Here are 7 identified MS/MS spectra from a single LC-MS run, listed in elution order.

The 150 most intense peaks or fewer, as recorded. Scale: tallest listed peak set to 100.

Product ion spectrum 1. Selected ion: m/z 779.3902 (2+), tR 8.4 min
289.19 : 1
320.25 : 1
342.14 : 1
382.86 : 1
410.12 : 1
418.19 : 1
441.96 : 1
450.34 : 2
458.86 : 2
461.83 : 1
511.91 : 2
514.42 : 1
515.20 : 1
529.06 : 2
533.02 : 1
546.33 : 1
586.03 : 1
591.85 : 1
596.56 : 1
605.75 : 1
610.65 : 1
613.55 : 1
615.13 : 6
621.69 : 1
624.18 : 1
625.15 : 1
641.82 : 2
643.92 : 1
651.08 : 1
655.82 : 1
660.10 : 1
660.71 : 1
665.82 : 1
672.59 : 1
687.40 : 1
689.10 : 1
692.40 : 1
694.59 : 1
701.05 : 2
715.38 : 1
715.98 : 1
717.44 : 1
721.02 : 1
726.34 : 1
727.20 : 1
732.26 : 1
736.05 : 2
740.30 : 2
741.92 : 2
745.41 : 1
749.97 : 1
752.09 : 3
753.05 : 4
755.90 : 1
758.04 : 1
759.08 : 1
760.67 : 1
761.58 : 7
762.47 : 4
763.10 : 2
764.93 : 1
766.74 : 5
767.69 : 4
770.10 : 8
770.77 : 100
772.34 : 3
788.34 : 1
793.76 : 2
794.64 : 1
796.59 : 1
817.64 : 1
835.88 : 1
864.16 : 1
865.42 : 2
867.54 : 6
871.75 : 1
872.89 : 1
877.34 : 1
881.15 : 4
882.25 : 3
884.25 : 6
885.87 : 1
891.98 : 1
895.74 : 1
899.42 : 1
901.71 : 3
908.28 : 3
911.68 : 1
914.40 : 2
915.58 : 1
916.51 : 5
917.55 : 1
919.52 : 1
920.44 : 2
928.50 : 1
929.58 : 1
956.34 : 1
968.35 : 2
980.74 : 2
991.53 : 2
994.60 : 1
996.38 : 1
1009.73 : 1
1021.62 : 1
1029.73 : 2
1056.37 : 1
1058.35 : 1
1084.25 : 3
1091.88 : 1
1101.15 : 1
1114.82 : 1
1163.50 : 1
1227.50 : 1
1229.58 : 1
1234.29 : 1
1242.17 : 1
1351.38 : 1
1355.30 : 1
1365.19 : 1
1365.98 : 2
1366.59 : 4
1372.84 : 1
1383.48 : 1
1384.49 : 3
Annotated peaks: 916.51 = y7, 1366.59 = b12-NH3, 770.77 = p-H2O++, 917.55 = y7 iso1
Putative IDs:
1) QAEEAIKQNQQDR: 90%

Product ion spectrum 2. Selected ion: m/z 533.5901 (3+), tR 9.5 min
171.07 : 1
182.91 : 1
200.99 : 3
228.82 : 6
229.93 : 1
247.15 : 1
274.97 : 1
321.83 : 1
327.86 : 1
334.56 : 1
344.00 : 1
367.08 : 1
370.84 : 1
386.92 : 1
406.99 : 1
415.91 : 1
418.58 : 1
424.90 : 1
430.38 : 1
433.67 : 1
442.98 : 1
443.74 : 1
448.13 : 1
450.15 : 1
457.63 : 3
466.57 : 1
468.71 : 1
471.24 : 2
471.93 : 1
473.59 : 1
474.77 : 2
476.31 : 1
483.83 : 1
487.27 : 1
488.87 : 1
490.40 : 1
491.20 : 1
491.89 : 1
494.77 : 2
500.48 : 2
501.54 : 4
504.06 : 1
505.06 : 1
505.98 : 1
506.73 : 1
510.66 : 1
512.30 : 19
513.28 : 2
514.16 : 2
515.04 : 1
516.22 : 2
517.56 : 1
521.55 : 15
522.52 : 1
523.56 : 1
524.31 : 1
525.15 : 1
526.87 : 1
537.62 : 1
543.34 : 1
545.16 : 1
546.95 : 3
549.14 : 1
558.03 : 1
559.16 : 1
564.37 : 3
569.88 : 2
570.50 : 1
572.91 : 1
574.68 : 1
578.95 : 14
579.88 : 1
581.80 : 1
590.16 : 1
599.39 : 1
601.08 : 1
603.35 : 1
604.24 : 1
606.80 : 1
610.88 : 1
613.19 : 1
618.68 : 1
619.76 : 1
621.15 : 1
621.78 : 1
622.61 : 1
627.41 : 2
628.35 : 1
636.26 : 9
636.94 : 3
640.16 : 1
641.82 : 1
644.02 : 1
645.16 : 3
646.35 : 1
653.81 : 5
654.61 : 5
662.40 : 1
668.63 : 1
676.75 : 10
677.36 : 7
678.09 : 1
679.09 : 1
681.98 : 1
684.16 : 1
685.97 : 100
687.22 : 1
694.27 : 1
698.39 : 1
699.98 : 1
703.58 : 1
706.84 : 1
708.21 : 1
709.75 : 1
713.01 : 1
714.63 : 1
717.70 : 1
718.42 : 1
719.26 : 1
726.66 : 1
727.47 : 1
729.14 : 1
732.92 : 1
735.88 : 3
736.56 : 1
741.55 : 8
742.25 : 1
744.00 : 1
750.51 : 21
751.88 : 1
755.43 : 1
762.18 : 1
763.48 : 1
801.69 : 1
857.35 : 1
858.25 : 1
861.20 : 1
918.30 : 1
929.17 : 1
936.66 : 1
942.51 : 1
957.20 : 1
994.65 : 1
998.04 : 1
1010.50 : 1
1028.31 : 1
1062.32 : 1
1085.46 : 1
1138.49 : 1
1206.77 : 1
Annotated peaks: 521.55 = y8++, 578.95 = y9++, 685.97 = y11++, 457.63 = y11+++, 750.51 = y12++, 645.16 = b11++, 512.30 = y8-H2O++, 627.41 = y10-H2O++, 676.75 = y11-H2O++, 741.55 = y12-H2O++, 200.99 = a2, 636.26 = y10++ or b11-H2O++
Putative IDs:
1) VEVDDRNEKM(+15.99)GYK: 99%

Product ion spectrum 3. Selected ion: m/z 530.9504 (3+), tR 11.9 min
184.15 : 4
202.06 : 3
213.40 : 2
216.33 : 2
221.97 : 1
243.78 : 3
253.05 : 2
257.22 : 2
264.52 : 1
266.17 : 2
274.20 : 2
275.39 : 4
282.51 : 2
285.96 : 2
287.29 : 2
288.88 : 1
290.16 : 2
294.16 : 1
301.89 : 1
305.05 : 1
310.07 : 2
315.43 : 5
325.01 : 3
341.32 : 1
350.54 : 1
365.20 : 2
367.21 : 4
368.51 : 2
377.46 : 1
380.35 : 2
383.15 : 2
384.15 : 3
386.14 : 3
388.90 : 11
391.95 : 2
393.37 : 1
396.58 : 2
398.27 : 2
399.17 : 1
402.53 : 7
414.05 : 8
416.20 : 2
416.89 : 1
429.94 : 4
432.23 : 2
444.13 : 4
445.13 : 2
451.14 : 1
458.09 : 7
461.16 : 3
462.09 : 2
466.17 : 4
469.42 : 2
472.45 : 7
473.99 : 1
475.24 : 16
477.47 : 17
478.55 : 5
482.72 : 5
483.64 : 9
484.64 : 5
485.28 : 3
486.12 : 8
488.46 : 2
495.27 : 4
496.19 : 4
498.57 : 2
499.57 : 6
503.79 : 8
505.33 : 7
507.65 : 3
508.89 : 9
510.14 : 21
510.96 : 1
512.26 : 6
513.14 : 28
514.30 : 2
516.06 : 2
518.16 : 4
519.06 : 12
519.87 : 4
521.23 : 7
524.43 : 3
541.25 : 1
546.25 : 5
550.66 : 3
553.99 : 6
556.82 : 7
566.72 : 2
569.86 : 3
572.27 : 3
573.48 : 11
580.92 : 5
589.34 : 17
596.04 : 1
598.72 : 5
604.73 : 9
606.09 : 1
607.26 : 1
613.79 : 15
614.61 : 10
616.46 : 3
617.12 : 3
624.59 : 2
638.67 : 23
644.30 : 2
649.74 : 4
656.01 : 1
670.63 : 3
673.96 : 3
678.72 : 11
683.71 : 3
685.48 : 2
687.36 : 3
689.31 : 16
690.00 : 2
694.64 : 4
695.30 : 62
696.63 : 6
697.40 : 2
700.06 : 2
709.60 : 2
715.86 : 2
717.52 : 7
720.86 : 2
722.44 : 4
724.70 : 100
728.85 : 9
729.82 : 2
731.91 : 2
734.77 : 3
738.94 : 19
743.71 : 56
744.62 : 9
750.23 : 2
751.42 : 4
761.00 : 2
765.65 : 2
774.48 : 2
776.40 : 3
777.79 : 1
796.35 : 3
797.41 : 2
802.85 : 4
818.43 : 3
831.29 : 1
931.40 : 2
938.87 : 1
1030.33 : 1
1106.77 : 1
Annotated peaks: 505.33 = y4, 776.40 = y7, 388.90 = y7++, 510.14 = y9++, 638.67 = y12++, 689.31 = y13++, 724.70 = y14++, 483.64 = y14+++, 414.05 = b5, 485.28 = b6, 572.27 = b7, 589.34 = y11++ or y5-NH3
Putative IDs:
1) AAATVASQDAVTEKTK: 99%

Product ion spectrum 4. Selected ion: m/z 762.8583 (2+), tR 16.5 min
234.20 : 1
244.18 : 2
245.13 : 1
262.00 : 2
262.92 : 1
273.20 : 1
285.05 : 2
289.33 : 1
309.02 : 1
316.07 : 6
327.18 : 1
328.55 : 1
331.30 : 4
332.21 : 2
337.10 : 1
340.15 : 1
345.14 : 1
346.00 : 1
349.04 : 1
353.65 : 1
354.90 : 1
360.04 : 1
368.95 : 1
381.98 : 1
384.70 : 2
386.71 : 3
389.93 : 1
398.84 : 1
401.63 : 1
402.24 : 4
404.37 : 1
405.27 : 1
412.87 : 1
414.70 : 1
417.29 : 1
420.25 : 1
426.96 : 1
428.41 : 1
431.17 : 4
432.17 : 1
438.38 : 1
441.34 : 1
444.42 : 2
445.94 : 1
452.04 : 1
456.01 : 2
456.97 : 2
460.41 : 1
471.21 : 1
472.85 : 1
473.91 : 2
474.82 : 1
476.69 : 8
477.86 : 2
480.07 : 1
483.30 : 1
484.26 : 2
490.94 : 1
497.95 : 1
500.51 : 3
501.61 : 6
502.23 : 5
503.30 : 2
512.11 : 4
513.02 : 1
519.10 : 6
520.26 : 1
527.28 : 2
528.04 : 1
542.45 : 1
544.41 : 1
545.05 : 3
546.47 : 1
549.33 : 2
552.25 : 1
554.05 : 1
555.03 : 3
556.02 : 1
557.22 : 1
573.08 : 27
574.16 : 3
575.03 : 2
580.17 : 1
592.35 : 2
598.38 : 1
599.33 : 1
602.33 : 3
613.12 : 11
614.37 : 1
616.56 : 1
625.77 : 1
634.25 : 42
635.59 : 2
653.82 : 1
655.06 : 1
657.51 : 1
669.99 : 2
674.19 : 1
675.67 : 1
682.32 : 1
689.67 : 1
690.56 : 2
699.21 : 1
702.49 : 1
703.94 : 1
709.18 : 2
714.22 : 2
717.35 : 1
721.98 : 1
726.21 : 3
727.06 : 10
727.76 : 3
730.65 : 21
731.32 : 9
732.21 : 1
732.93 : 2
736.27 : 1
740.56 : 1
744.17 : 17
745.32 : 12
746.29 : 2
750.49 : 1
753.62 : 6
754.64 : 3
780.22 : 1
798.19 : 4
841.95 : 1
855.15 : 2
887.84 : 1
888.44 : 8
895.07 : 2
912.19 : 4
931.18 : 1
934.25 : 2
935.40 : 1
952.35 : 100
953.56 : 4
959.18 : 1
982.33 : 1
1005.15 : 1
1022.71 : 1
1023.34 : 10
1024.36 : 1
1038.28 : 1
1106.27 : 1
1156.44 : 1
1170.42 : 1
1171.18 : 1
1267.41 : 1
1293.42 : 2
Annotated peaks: 613.12 = y5, 952.35 = y9, 476.69 = y9++, 1023.34 = y10, 512.11 = y10++, 634.25 = y12++, 573.08 = b6, 912.19 = b10, 555.03 = b6-H2O, 545.05 = a6, 753.62 = p-H2O++, 556.02 = b6-H2O iso1, 574.16 = b6 iso1, 1024.36 = y10 iso1
Putative IDs:
1) AGEPFAPGANPM(+15.99)HGR: 99%

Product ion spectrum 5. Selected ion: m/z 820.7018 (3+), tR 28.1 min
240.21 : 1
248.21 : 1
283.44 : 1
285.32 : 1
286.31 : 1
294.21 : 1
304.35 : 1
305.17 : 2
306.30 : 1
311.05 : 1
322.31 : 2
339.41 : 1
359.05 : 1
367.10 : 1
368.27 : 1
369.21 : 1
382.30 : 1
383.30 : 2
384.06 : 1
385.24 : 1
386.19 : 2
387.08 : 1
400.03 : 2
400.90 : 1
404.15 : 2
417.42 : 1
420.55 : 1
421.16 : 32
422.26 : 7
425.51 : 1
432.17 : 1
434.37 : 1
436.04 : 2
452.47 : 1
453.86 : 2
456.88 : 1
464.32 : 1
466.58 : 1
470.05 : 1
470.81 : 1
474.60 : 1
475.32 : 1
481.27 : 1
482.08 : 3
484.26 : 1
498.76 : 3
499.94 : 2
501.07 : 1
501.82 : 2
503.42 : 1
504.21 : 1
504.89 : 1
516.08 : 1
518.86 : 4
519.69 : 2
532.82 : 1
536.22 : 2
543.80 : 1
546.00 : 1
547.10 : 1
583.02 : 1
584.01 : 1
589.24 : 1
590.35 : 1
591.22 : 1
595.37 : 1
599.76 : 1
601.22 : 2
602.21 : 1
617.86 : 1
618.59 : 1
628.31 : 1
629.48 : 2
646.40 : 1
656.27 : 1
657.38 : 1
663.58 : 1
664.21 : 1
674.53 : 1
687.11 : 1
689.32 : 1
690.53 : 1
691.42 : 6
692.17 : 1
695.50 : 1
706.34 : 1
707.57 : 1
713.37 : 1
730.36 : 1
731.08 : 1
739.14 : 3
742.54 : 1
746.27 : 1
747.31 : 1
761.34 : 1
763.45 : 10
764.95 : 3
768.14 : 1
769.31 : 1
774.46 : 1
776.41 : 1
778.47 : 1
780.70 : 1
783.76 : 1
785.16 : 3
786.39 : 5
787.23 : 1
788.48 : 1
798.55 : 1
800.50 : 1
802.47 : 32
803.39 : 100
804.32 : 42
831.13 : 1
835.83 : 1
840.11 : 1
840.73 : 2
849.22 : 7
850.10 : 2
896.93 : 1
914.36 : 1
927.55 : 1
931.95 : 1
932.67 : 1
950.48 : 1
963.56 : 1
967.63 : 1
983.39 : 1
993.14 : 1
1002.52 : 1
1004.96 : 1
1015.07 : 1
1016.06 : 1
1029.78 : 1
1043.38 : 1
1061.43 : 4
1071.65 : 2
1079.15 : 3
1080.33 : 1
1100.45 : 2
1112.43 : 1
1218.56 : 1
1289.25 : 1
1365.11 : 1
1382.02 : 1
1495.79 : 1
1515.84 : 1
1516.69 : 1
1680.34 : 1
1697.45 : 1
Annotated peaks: 763.45 = y7, 691.42 = y13++, 764.95 = y14++, 803.39 = b7, 739.14 = b13++, 849.22 = b15++, 1071.65 = b19++, 786.39 = b7-NH3, 1061.43 = b9-H2O, 787.23 = b7-NH3 iso1, 804.32 = b7 iso1
Putative IDs:
1) EMSGRLEEM(+15.99)PGDEGYPAYLGSR: 85%

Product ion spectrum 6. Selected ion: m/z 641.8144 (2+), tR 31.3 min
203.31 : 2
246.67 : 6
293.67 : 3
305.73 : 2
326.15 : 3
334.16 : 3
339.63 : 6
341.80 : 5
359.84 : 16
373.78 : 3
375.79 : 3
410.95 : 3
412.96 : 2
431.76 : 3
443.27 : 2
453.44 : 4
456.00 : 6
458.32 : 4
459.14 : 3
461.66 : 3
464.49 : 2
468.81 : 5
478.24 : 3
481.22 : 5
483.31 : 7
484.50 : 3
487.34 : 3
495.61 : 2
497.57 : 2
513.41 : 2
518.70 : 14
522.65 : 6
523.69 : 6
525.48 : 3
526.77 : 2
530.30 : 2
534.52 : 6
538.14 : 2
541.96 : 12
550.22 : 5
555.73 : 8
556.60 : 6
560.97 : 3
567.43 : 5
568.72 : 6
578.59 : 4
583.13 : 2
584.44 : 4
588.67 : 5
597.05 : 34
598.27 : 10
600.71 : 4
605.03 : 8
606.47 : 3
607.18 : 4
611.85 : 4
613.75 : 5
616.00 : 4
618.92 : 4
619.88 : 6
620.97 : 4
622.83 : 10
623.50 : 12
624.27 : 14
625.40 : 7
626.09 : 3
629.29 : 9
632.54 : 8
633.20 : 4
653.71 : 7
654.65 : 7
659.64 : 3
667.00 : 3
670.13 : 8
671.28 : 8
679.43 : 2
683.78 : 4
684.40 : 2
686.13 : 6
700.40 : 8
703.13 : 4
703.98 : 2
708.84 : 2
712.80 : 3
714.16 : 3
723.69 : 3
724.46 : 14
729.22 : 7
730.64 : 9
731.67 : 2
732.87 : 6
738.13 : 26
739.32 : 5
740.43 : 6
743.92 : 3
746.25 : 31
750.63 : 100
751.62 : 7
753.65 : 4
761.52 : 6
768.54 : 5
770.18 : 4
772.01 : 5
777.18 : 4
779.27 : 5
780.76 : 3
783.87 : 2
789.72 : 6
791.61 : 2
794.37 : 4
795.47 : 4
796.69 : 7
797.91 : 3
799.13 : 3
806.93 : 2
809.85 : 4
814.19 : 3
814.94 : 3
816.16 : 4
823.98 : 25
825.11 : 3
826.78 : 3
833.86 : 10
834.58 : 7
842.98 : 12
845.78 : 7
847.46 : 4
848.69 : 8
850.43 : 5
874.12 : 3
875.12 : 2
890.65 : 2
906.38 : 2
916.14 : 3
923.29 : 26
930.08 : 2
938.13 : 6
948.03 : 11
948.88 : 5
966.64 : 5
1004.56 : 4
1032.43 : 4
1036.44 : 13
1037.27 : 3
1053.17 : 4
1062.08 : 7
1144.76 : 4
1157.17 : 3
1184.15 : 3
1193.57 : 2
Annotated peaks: 823.98 = y7, 923.29 = y8, 1036.44 = y9, 518.70 = y9++, 359.84 = b3 or y3-NH3, 632.54 = p-H2O++, 825.11 = y7 iso1
Putative IDs:
1) VFIVC(+57.02)DDGMVK: 90%

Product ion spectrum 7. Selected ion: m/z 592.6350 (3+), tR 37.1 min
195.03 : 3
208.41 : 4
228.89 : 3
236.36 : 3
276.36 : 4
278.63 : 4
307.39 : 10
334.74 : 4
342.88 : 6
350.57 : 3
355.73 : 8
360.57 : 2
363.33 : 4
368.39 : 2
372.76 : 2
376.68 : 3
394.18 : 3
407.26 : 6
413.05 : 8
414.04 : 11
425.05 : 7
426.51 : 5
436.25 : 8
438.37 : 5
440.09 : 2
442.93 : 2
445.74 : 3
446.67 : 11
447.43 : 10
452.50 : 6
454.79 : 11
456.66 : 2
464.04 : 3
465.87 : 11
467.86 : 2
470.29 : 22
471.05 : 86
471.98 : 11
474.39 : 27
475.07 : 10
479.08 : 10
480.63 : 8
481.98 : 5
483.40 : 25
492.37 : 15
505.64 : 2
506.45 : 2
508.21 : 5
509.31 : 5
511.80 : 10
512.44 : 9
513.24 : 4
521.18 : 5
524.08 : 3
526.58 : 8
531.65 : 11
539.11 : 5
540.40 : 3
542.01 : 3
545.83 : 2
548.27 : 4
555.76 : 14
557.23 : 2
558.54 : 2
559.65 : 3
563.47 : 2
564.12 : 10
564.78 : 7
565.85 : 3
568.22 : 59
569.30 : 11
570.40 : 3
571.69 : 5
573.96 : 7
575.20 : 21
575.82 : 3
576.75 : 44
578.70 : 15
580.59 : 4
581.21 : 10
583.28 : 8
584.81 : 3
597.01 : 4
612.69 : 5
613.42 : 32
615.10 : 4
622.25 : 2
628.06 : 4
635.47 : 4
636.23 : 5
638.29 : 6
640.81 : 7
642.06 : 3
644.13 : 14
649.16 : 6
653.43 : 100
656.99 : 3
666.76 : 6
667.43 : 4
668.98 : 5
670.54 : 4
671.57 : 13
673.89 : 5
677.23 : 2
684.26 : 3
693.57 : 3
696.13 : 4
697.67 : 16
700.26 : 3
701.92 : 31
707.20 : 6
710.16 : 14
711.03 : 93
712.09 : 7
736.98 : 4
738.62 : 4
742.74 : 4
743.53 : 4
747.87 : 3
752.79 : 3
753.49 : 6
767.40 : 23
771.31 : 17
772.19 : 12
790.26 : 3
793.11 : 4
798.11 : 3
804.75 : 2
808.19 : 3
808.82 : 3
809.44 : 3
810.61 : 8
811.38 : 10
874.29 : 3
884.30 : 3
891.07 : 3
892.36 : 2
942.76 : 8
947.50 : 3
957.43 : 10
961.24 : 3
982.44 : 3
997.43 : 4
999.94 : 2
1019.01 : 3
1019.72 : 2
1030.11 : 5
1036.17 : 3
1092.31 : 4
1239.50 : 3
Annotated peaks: 613.42 = y5, 307.39 = y5++, 684.26 = y6, 771.31 = y7, 454.79 = y8++, 483.40 = y9++, 568.22 = y11++, 653.43 = y13++, 711.03 = y14++, 767.40 = y15++, 555.76 = y16+++, 471.05 = b4, 811.38 = b8, 701.92 = y14-H2O++, 474.39 = y14+++ or y9-H2O++, 471.98 = b4 iso1
Putative IDs:
1) (-17.03)-QMLDLGGLGHSASLHTR: 99%

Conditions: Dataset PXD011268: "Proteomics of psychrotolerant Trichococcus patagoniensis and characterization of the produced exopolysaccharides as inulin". Material from Trichococcus patagoniensis was analysed. Cells lysed by French press; 40 µg protein run briefly on SDS gel, Coomassie stained, reduced and carbamidomethylated, cut into 4 slices, in-gel trypsin digestion; nanoLC–LTQ-Orbitrap XL MS/MS. Cleaved with trypsin. Fragmentation by CID. Fragments were measured at unit resolution, so match them within 0.5 m/z.